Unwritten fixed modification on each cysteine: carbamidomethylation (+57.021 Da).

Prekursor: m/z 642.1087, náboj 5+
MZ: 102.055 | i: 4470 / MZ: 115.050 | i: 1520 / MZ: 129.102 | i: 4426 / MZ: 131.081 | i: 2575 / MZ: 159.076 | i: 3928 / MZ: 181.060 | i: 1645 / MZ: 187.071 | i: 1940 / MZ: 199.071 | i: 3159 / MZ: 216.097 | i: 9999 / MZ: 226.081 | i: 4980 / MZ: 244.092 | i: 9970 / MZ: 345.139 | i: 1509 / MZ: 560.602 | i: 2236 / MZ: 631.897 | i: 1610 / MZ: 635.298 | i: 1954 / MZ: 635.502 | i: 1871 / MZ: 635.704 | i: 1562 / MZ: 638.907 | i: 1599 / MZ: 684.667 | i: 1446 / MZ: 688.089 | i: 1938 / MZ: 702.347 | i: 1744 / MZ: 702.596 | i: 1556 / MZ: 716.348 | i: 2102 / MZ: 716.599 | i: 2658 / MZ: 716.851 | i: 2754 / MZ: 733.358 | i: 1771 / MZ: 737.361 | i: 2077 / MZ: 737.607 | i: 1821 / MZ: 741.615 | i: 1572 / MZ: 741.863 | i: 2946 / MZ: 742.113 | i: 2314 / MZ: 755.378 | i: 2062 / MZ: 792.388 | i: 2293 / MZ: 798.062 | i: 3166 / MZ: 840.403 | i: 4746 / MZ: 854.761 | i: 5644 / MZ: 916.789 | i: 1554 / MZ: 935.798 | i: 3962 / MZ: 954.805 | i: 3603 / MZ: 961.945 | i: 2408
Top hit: NETGGGEGIEVLKNEPYEKDGEKGQYTHK
Conf.: fairly high, 90%
Also possible: none in contention
Mods: none; Formula: C137H212N38O51; Theoretical neutral mass: 3205.5164 Da; Bond coverage: 9 of 28; Species: Homo sapiens; Order not shown by the fragments: N1-E2, G6-E7, G8-I9, E10-K13, N14-E15, P16-K23, G24-K29
Explained peaks:
MZ: 102.055 | i: 4470 | annotation: imm E / MZ: 115.050 | i: 1520 | annotation: internal GG / MZ: 129.102 | i: 4426 | annotation: y1-H2O / MZ: 131.081 | i: 2575 | annotation: internal TG-CO / MZ: 159.076 | i: 3928 | annotation: internal TG / MZ: 181.060 | i: 1645 | annotation: ? / MZ: 187.071 | i: 1940 | annotation: internal GE / MZ: 199.071 | i: 3159 | annotation: ? / MZ: 216.097 | i: 9999 | annotation: a2 / MZ: 226.081 | i: 4980 | annotation: b2-H2O / MZ: 244.092 | i: 9970 | annotation: b2 / MZ: 345.139 | i: 1509 | annotation: b3 / MZ: 560.602 | i: 2236 | annotation: y14³⁺ / MZ: 631.897 | i: 1610 | annotation: ? / MZ: 635.298 | i: 1954 | annotation: ? / MZ: 635.502 | i: 1871 | annotation: ? / MZ: 635.704 | i: 1562 | annotation: ? / MZ: 638.907 | i: 1599 | annotation: ? / MZ: 684.667 | i: 1446 | annotation: ? / MZ: 688.089 | i: 1938 | annotation: ? / MZ: 702.347 | i: 1744 | annotation: ? / MZ: 702.596 | i: 1556 | annotation: ? / MZ: 716.348 | i: 2102 | annotation: ? / MZ: 716.599 | i: 2658 | annotation: ? / MZ: 716.851 | i: 2754 | annotation: ? / MZ: 733.358 | i: 1771 | annotation: y6 / MZ: 737.361 | i: 2077 | annotation: ? / MZ: 737.607 | i: 1821 | annotation: ? / MZ: 741.615 | i: 1572 | annotation: ? / MZ: 741.863 | i: 2946 | annotation: ? / MZ: 742.113 | i: 2314 | annotation: ? / MZ: 755.378 | i: 2062 | annotation: ? / MZ: 792.388 | i: 2293 | annotation: ? / MZ: 798.062 | i: 3166 | annotation: y20³⁺ / MZ: 840.403 | i: 4746 | annotation: y14²⁺ / MZ: 854.761 | i: 5644 | annotation: y22³⁺ / MZ: 916.789 | i: 1554 | annotation: y24³⁺ / MZ: 935.798 | i: 3962 | annotation: y25³⁺ / MZ: 954.805 | i: 3603 | annotation: y26³⁺ / MZ: 961.945 | i: 2408 | annotation: y16²⁺

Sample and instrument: The sample is from Homo sapiens. The sample: extract: whole proteome; method: triplex SILAC (light/medium/heavy), basic reversed-phase fractionation, Q Exactive; silac mix: light lenalidomide 1 uM, medium lenalidomide 10 uM, heavy DMSO; fraction: 12. Digestion was done with trypsin. The experiment used HCD for fragmentation.